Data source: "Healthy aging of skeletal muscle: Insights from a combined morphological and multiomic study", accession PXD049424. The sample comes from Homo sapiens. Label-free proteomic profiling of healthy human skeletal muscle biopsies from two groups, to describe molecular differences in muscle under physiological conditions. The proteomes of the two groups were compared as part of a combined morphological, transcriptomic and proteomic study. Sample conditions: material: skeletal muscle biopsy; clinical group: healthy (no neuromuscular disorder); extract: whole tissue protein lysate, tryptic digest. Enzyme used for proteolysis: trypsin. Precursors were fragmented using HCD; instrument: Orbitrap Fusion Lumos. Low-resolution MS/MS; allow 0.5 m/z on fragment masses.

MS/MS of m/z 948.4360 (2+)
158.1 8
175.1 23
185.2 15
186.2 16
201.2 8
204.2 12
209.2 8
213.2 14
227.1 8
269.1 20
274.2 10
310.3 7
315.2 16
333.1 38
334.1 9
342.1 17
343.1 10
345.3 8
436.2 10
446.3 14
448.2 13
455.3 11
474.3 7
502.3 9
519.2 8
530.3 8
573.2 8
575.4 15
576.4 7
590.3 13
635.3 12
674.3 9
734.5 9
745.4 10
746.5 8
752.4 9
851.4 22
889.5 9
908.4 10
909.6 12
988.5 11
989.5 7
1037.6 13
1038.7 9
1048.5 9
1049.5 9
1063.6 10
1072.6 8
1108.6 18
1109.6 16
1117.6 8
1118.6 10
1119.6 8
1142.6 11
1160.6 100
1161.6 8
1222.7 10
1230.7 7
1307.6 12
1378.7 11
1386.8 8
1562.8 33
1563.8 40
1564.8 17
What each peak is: [(1563.8, "b14"), (333.1, "y3"), (1562.8, "y14"), (1108.6, "y10"), (1564.8, "b14 isotope"), (315.2, "y3-H2O"), (1109.6, "y10 isotope"), (186.2, "y2-H2O"), (575.4, "y5"), (446.3, "y4"), (1037.6, "y9"), (204.2, "y2"), (988.5, "b9"), (745.4, "y7"), (908.4, "y8"), (1038.7, "y9 isotope"), (334.1, "b3"), (674.3, "y6"), (519.2, "y9++"), (989.5, "b9 isotope"), (576.4, "y5 isotope")]
Sequence: N[Deamidated]AM[Oxidation]PEDIAEYAVEIEGK [95%]
Modifications: deamidation on N1 and oxidation on M3 | Molecular formula: C81H126N18O32S | Bond coverage: 10 of 16 | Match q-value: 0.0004 | Source protein: Titin (TTN, Q8WZ42) | Residues: 12295-12311 | Protein's organism: Homo sapiens | Order taken from the database: N1-M3, P4-I7, G16-K17